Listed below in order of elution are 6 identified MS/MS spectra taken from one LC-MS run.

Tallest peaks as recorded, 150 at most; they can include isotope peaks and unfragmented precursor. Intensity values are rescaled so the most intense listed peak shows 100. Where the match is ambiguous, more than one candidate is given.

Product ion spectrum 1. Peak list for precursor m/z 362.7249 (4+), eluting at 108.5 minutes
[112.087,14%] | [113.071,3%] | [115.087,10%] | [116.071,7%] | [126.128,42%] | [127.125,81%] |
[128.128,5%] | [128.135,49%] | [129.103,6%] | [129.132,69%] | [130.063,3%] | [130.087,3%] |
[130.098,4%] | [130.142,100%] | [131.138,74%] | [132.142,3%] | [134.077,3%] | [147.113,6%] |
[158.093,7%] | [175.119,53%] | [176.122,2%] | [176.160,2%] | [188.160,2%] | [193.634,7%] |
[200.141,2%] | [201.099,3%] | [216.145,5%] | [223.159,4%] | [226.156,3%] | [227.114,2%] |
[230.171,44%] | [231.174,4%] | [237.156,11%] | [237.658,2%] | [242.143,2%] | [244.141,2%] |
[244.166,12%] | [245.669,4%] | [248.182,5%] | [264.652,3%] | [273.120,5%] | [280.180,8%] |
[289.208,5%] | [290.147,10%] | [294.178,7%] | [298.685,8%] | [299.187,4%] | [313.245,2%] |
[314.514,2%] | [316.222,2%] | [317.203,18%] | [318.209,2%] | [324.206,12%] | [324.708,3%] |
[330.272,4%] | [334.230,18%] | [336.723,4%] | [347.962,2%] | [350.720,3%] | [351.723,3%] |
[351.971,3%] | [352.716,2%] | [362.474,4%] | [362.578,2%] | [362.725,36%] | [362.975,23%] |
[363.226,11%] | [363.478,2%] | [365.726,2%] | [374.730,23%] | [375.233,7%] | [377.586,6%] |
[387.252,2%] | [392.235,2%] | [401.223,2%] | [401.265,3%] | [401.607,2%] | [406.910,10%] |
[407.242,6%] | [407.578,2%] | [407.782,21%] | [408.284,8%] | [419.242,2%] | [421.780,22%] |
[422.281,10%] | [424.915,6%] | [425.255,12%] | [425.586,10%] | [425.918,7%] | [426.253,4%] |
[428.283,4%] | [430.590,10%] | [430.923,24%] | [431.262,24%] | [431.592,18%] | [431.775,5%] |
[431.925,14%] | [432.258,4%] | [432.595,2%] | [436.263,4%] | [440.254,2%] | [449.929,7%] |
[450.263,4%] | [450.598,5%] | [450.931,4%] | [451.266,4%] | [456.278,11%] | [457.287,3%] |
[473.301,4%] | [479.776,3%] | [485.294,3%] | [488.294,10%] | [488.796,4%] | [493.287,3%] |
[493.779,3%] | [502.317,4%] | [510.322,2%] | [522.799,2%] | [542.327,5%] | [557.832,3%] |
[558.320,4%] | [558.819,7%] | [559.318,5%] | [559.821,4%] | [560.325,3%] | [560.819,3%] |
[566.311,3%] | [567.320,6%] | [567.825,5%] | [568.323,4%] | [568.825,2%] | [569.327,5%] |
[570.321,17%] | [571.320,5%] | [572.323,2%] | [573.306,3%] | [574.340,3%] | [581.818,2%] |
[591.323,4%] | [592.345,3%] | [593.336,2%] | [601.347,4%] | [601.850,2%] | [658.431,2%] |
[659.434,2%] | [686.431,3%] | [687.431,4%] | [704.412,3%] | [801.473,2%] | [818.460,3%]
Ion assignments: {"175.119": "y1", "290.147": "y2", "324.206": "y3(2+)", "374.730": "y4(2+)", "488.294": "y6(2+)", "317.203": "b1", "473.301": "b2", "237.156": "b2(2+)", "294.178": "b3(2+)", "350.720": "b4(2+)", "801.473": "b5", "158.093": "y1-17", "273.120": "y2-17", "365.726": "y4-18(2+)", "479.776": "y6-17(2+)", "557.832": "y7-17(2+)", "456.278": "b2-17", "570.321": "b3-17", "392.235": "b5-18(2+)", "289.208": "a1", "362.725": "precursor(4+)", "574.340": "internal-TK(+229.16)D", "112.087": "imm R-17", "230.171": "intact tag", "126.128": "tag reporter", "127.125": "tag reporter", "128.128": "tag reporter", "128.135": "tag reporter", "129.132": "tag reporter", "130.142": "tag reporter", "131.138": "tag reporter", "132.142": "tag reporter M+1", "176.122": "y1 M+1", "231.174": "intact tag M+1", "237.658": "b2(2+) M+1", "318.209": "b1 M+1", "324.708": "y3(2+) M+1", "362.975": "precursor(4+) M+1", "363.226": "precursor(4+) M+2", "363.478": "precursor(4+) M+3", "375.233": "y4(2+) M+1", "488.796": "y6(2+) M+1", "571.320": "b3-17 M+1", "572.323": "b3-17 M+2"}
Top hit: (+229.16)-SRNLTK(+229.16)DR (high, 99%)
Modifications: a TMT 6/10/11-plex tag on the N-terminus and a TMT 6/10/11-plex tag on K6; Molecular formula: C55[13C]8H112N18[15N]2O18; Organism: Bos taurus

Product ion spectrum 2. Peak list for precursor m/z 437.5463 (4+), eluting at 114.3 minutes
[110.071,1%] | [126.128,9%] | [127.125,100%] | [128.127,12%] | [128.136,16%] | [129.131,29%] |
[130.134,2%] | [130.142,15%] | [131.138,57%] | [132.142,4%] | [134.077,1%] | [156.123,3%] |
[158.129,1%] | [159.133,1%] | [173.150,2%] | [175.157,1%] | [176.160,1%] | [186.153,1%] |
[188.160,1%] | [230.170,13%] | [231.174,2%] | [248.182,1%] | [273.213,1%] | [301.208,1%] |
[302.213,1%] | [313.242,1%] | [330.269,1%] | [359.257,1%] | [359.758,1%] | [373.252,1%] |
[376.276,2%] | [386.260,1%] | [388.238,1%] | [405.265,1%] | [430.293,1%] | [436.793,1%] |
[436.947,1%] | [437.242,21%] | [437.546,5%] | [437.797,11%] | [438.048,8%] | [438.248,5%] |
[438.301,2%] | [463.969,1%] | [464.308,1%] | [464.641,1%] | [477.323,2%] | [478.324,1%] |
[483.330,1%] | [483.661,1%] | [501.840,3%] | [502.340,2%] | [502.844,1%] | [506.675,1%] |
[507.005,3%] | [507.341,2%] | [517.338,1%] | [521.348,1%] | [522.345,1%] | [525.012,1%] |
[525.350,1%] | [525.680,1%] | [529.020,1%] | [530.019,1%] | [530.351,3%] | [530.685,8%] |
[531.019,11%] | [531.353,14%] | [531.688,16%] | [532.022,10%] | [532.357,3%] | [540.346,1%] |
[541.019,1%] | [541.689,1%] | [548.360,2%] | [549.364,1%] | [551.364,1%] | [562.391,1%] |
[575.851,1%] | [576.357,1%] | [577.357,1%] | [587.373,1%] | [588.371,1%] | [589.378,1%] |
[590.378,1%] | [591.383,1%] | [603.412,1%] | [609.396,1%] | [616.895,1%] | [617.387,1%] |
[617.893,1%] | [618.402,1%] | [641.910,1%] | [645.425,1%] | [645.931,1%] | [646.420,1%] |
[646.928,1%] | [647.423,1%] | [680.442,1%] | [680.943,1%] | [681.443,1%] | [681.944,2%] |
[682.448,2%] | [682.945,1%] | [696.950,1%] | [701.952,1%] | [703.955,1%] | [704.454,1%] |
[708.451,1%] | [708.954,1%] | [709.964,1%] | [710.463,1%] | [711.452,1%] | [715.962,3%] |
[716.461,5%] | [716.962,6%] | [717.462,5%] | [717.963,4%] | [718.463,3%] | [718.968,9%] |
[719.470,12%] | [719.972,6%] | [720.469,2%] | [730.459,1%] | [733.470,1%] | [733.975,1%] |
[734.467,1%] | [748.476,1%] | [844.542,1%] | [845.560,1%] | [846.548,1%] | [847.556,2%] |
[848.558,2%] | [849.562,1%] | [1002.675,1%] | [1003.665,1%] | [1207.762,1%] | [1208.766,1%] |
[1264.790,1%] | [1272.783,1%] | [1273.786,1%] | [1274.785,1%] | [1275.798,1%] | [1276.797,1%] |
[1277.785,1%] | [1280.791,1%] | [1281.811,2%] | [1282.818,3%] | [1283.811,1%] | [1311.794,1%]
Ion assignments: {"376.276": "y1", "477.323": "y2", "548.360": "y3", "1002.675": "y5", "501.840": "y5(2+)", "301.208": "b1", "388.238": "b2", "373.252": "b3(2+)", "530.351": "y3-18", "273.213": "a1", "437.546": "precursor(4+)", "230.170": "intact tag", "126.128": "tag reporter", "127.125": "tag reporter", "128.127": "tag reporter", "128.136": "tag reporter", "129.131": "tag reporter", "130.134": "tag reporter", "130.142": "tag reporter", "131.138": "tag reporter", "132.142": "tag reporter M+1", "231.174": "intact tag M+1", "302.213": "b1 M+1", "478.324": "y2 M+1", "502.340": "y5(2+) M+1", "502.844": "y5(2+) M+2", "549.364": "y3 M+1"}
Top hit: (+229.16)-ASK(+229.16)PK(+229.16)ATK(+229.16) (fairly high, 90%)
Modifications: a TMT 6/10/11-plex tag on the N-terminus, a TMT 6/10/11-plex tag on K3, a TMT 6/10/11-plex tag on K5 and a TMT 6/10/11-plex tag on K8; Molecular formula: C68[13C]16H147N15[15N]4O19; Organism: Mus musculus

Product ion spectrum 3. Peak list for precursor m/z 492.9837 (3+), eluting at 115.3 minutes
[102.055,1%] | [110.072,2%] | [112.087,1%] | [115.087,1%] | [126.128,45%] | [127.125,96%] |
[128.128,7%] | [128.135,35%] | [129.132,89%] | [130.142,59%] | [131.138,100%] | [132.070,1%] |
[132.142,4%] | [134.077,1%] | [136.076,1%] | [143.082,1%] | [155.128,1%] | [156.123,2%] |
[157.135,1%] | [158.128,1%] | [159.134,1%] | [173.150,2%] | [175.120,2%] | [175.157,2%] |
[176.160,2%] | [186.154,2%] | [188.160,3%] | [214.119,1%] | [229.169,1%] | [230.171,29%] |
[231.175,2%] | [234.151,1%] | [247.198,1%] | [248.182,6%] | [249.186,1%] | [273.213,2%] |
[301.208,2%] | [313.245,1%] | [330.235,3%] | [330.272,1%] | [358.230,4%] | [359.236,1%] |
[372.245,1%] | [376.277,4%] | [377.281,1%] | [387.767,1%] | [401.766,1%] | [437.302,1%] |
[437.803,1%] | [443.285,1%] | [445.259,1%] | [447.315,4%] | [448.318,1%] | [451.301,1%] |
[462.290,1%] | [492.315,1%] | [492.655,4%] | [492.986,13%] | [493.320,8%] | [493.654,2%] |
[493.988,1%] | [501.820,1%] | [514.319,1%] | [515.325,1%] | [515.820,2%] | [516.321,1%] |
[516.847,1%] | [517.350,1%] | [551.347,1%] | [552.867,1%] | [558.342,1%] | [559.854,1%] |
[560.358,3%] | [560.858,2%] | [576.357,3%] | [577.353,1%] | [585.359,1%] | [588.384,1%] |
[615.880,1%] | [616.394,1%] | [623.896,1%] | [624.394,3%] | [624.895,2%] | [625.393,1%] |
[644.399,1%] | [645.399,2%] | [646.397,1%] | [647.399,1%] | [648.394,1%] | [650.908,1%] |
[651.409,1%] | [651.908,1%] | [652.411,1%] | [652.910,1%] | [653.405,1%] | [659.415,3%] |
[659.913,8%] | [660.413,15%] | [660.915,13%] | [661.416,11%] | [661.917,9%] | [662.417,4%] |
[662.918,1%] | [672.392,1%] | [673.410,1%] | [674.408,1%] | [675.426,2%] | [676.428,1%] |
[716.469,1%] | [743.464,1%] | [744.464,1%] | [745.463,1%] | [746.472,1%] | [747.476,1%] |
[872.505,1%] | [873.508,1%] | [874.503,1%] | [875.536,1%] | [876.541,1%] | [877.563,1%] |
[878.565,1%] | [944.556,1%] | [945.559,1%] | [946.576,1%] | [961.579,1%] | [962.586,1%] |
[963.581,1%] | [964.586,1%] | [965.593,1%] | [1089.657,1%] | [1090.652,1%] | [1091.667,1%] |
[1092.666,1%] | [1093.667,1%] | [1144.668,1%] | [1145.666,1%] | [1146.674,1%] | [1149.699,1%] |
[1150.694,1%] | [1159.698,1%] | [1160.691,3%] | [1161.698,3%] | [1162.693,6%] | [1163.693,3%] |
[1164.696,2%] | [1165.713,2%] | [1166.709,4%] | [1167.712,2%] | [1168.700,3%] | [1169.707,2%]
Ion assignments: {"376.277": "y1", "447.315": "y2", "576.357": "y3", "675.426": "y4", "516.847": "y5(2+)", "560.358": "y6(2+)", "358.230": "b1", "445.259": "b2", "401.766": "b3(2+)", "451.301": "b4(2+)", "515.820": "b5(2+)", "558.342": "y3-18", "330.235": "a1", "492.986": "precursor(3+)", "102.055": "imm E", "230.171": "intact tag", "126.128": "tag reporter", "127.125": "tag reporter", "128.128": "tag reporter", "128.135": "tag reporter", "129.132": "tag reporter", "130.142": "tag reporter", "131.138": "tag reporter", "132.142": "tag reporter M+1", "231.175": "intact tag M+1", "359.236": "b1 M+1", "377.281": "y1 M+1", "448.318": "y2 M+1", "493.320": "precursor(3+) M+1", "493.654": "precursor(3+) M+2", "493.988": "precursor(3+) M+3", "516.321": "b5(2+) M+1", "517.350": "y5(2+) M+1", "560.858": "y6(2+) M+1", "676.428": "y4 M+1"}
Top hit: (+229.16)-QSK(+229.16)VEAK(+229.16) (high, 99%)
Modifications: a TMT 6/10/11-plex tag on the N-terminus, a TMT 6/10/11-plex tag on K3 and a TMT 6/10/11-plex tag on K7; Molecular formula: C57[13C]12H120N13[15N]3O18; Organism: Mus musculus

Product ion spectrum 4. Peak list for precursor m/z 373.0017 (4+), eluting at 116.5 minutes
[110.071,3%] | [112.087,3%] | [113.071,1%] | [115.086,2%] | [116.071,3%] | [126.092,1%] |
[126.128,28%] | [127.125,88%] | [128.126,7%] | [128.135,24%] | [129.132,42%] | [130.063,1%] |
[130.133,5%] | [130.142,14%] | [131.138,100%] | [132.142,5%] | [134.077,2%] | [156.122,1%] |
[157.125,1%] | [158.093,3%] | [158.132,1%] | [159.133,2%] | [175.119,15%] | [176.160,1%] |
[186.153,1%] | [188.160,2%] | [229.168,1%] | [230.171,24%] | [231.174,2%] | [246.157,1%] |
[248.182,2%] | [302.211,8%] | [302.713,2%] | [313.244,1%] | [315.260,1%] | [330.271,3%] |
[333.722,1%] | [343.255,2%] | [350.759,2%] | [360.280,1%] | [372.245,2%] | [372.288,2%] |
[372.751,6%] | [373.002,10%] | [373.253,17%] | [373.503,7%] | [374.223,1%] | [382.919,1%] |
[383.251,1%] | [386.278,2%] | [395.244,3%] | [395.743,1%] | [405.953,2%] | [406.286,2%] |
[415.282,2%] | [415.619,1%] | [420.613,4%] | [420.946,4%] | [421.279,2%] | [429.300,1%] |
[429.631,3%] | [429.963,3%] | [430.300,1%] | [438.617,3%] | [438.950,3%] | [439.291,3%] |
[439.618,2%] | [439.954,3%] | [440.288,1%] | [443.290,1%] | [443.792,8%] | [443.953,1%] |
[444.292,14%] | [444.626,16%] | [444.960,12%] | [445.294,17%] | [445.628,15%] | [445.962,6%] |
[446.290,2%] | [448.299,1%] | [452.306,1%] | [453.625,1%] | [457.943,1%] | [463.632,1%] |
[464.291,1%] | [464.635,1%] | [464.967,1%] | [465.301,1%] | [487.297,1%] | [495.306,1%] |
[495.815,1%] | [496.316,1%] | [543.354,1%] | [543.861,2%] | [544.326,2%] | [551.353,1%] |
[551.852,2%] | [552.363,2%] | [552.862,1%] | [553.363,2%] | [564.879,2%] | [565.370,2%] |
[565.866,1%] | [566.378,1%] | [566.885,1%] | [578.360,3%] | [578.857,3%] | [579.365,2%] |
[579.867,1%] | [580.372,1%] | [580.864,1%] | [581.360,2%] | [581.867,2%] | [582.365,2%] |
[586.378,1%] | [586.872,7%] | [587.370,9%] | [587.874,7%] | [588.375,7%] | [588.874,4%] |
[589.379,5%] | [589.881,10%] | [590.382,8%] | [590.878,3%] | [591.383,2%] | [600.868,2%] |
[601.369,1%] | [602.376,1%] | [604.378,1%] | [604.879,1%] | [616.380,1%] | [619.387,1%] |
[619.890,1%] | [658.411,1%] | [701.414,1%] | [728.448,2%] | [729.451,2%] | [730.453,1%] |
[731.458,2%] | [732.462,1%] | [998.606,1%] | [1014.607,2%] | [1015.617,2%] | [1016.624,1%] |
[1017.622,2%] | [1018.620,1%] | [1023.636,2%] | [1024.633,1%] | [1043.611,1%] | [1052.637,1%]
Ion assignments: {"175.119": "y1", "246.157": "y2", "302.211": "y3(2+)", "395.244": "y5(2+)", "382.919": "y6(3+)", "343.255": "b1", "350.759": "b2(2+)", "386.278": "b3(2+)", "443.792": "b4(2+)", "415.282": "b5(3+)", "158.093": "y1-17", "701.414": "y4-17", "315.260": "a1", "373.002": "precursor(4+)", "112.087": "imm R-17", "230.171": "intact tag", "126.128": "tag reporter", "127.125": "tag reporter", "128.126": "tag reporter", "128.135": "tag reporter", "129.132": "tag reporter", "130.133": "tag reporter", "130.142": "tag reporter", "131.138": "tag reporter", "132.142": "tag reporter M+1", "231.174": "intact tag M+1", "302.713": "y3(2+) M+1", "373.253": "precursor(4+) M+1", "373.503": "precursor(4+) M+2", "383.251": "y6(3+) M+1", "395.743": "y5(2+) M+1", "415.619": "b5(3+) M+1"}
Top hit: (+229.16)-LK(+229.16)ADK(+229.16)AR (high, 99%)
Modifications: a TMT 6/10/11-plex tag on the N-terminus, a TMT 6/10/11-plex tag on K2 and a TMT 6/10/11-plex tag on K5; Molecular formula: C58[13C]12H124N15[15N]3O16; Organism: Mus musculus

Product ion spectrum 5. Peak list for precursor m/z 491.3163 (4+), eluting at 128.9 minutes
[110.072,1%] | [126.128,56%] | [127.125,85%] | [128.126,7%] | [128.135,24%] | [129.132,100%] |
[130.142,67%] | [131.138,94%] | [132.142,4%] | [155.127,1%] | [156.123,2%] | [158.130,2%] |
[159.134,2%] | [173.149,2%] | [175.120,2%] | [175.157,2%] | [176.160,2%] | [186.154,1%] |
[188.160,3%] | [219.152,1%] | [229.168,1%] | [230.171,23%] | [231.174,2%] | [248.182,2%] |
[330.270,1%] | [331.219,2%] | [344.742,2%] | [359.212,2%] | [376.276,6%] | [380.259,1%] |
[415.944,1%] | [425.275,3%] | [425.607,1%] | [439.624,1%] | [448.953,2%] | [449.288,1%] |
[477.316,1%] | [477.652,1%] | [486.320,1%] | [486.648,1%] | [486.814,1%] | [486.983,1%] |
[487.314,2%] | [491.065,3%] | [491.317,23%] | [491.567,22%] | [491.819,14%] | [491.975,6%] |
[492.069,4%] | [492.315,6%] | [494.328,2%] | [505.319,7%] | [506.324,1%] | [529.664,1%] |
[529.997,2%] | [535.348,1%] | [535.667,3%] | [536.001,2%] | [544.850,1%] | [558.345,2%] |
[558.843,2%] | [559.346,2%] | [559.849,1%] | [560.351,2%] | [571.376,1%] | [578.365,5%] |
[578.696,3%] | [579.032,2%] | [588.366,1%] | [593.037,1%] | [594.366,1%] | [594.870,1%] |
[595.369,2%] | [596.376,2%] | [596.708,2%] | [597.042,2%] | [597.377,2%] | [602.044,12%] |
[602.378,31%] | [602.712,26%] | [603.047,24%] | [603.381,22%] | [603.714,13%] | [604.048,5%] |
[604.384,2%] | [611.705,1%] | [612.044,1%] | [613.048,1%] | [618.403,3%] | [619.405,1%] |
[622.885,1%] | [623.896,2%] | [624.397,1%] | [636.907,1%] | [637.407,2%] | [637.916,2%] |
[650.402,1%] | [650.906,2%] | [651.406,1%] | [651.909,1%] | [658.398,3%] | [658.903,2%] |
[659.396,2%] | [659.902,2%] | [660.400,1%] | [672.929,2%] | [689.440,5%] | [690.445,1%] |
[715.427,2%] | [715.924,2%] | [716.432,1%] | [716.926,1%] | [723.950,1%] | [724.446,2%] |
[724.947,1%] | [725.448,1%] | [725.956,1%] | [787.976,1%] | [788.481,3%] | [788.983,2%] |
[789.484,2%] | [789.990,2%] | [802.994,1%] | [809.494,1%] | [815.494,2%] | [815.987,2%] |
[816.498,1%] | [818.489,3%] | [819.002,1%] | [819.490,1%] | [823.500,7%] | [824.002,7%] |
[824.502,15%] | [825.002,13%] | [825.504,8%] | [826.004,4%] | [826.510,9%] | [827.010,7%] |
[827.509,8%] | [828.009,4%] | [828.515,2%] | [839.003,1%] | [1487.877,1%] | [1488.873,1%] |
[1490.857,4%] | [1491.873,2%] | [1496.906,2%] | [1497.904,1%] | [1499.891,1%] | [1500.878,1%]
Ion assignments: {"376.276": "y1", "505.319": "y2", "618.403": "y3", "689.440": "y4", "818.489": "y5", "588.366": "y6(2+)", "623.896": "y7(2+)", "535.348": "y8(3+)", "359.212": "b1", "637.407": "b5(2+)", "425.275": "b5(3+)", "672.929": "b6(2+)", "448.953": "b6(3+)", "486.648": "b7(3+)", "529.664": "b8(3+)", "487.314": "y2-18", "331.219": "a1", "486.814": "precursor-18(4+)", "491.317": "precursor(4+)", "230.171": "intact tag", "126.128": "tag reporter", "127.125": "tag reporter", "128.126": "tag reporter", "128.135": "tag reporter", "129.132": "tag reporter", "130.142": "tag reporter", "131.138": "tag reporter", "132.142": "tag reporter M+1", "231.174": "intact tag M+1", "425.607": "b5(3+) M+1", "449.288": "b6(3+) M+1", "486.983": "b7(3+) M+1", "491.567": "precursor(4+) M+1", "491.819": "precursor(4+) M+2", "492.069": "precursor(4+) M+3", "506.324": "y2 M+1", "529.997": "b8(3+) M+1", "619.405": "y3 M+1", "624.397": "y7(2+) M+1", "690.445": "y4 M+1", "819.490": "y5 M+1"}
Top hit: (+229.16)-EK(+229.16)AK(+229.16)EALEK(+229.16) (high, 99%)
Modifications: a TMT 6/10/11-plex tag on the N-terminus, a TMT 6/10/11-plex tag on K2, a TMT 6/10/11-plex tag on K4 and a TMT 6/10/11-plex tag on K9; Molecular formula: C77[13C]16H160N16[15N]4O24; Organism: Mus musculus

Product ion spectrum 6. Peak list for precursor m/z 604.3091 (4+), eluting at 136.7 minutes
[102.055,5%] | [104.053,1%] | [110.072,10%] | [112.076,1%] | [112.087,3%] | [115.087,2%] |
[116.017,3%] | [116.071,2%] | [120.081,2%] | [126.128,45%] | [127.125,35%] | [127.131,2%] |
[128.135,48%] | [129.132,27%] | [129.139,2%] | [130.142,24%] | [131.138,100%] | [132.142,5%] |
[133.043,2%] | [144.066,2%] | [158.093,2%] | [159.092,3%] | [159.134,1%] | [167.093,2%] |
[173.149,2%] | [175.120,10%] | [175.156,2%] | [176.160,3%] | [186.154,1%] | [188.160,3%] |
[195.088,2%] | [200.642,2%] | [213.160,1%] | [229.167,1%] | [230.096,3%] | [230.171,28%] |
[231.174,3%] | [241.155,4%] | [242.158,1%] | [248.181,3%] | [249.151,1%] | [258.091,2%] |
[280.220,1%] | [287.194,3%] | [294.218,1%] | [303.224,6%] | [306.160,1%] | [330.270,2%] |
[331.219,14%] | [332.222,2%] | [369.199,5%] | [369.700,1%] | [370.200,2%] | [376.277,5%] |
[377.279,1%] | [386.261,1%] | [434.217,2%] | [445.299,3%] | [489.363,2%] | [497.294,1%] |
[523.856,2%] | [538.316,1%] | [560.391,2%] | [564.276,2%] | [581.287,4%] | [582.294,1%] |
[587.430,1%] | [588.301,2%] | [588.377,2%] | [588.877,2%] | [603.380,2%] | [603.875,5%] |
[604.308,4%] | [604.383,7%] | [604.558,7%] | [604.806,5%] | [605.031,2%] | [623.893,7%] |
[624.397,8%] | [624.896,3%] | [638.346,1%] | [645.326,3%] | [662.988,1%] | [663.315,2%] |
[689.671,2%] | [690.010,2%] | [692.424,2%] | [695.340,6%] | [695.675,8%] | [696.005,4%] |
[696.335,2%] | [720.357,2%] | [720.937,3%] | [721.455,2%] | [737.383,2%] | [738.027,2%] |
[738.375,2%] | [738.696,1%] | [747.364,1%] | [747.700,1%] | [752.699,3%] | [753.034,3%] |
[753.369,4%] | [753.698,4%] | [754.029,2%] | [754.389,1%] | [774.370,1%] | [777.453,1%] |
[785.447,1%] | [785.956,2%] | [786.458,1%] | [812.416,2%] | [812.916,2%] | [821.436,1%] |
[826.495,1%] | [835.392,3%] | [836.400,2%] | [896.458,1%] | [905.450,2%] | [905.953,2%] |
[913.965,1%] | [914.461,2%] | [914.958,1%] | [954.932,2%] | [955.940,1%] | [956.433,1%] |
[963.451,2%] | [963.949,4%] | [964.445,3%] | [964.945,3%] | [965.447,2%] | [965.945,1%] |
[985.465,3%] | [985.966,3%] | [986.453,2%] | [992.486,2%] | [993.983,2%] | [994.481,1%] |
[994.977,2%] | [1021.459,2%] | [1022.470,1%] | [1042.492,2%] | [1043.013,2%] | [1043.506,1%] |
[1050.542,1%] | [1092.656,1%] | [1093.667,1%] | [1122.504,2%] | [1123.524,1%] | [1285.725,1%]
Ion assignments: {"175.120": "y1", "306.160": "y2", "434.217": "y3", "581.287": "y4", "737.383": "y5", "369.199": "y5(2+)", "913.965": "y13(2+)", "993.983": "y14(2+)", "662.988": "y14(3+)", "1042.492": "y15(2+)", "695.340": "y15(3+)", "331.219": "b1", "588.301": "b3", "645.326": "b4", "774.370": "b5", "638.346": "b8(2+)", "158.093": "y1-17", "720.357": "y5-17", "835.392": "y6-17", "1021.459": "y7-17", "1122.504": "y8-17", "812.416": "y11-17(2+)", "905.450": "y13-17(2+)", "985.465": "y14-17(2+)", "303.224": "a1", "604.308": "precursor(4+)", "102.055": "imm E", "104.053": "imm M", "112.087": "imm R-17", "120.081": "imm F", "133.043": "imm C(cam)", "159.092": "imm W", "230.171": "intact tag", "126.128": "tag reporter", "127.125": "tag reporter", "127.131": "tag reporter", "128.135": "tag reporter", "129.132": "tag reporter", "129.139": "tag reporter", "130.142": "tag reporter", "131.138": "tag reporter", "132.142": "tag reporter M+1", "231.174": "intact tag M+1", "332.222": "b1 M+1", "369.700": "y5(2+) M+1", "582.294": "y4 M+1", "604.558": "precursor(4+) M+1", "604.806": "precursor(4+) M+2", "695.675": "y15(3+) M+1", "696.005": "y15(3+) M+2", "696.335": "y15(3+) M+3", "812.916": "y11-17(2+) M+1", "836.400": "y6-17 M+1", "905.953": "y13-17(2+) M+1", "914.461": "y13(2+) M+1", "914.958": "y13(2+) M+2", "985.966": "y14-17(2+) M+1", "994.481": "y14(2+) M+1", "994.977": "y14(2+) M+2", "1022.470": "y7-17 M+1"}
Top hit: (+229.16)-TPC(+57.02)GEGSK(+229.16)TWDRFQMR (high, 99%)
Modifications: a TMT 6/10/11-plex tag on the N-terminus, carbamidomethylation on C3 and a TMT 6/10/11-plex tag on K8; Molecular formula: C98[13C]8H166N28[15N]2O30S2; Organism: Mus musculus

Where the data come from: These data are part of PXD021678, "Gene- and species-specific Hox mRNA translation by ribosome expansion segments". The sample material stems from Mus musculus. The study asks how a stem-loop in the 5' UTR of mouse Hoxa9 mRNA recruits ribosomes through rRNA expansion segment ES9S. RNA-protein complexes were pulled down with 4xS1m-aptamer fusion RNAs (Hoxa9 elements P3 and P4 in C3H/10T1/2 cell lysate; Hoxa9 IRES180 and an unrelated viral IRES in E11.5 embryo lysate) against an aptamer-only control, and quantified by TMT 6plex. The protease used was trypsin. Fragment spectra were generated by HCD and measured on LTQ Orbitrap Elite.